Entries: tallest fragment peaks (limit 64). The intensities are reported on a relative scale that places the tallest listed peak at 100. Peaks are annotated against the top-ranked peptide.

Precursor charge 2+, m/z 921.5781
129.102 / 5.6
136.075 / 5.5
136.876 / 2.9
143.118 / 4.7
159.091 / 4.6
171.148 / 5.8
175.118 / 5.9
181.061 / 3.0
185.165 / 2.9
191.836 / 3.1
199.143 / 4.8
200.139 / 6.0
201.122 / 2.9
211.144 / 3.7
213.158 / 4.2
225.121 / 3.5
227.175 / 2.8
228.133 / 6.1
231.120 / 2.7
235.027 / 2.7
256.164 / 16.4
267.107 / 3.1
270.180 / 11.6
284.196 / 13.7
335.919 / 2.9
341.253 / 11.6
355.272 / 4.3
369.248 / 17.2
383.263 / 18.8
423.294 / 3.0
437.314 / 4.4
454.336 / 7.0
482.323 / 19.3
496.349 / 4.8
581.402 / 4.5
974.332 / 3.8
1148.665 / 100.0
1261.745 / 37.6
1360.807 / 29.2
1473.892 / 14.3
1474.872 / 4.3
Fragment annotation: 175.118 [y1 +R] | 1148.665 [y10] | 1261.745 [y11 +L] | 1360.807 [y12 +V] | 1473.892 [y13 +L] | 199.143 [b2 +VV] | 256.164 [b3 +G] | 369.248 [b4 +L] | 581.402 [b6 +LV] | 171.148 [a2] | 341.253 [a4] | 185.165 [LV-CO internal] | 201.122 [TV internal] | 211.144 [LP internal] | 213.158 [LV internal] | 227.175 [LL internal] | 270.180 [VGL internal] | 284.196 [GLL internal] | 383.263 [VGLL internal] | 423.294 [LVLP internal] | 136.075 [Y immonium]
Top hit: VVGLLVLPYTVLVTLSR 0.90
Elemental formula: C88H152N20O22; Mass error: +1.4 ppm; Explained intensity: 76%; Bonds covered: 7 of 16; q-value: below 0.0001; Protein: ACB domain-containing protein (PTTT1_LOCUS22895, A0A8J9S949); Species: Phaeodactylum tricornutum; Measured neutral mass: 1841.142 Da

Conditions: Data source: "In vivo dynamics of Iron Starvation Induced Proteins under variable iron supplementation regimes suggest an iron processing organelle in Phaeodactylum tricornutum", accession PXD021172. Material from Phaeodactylum tricornutum was analysed. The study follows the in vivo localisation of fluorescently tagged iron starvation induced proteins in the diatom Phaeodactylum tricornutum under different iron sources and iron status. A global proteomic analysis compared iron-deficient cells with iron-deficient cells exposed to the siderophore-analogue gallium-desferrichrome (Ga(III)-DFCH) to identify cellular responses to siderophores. The digesting enzyme was trypsin. Spectrometer: Q Exactive Plus.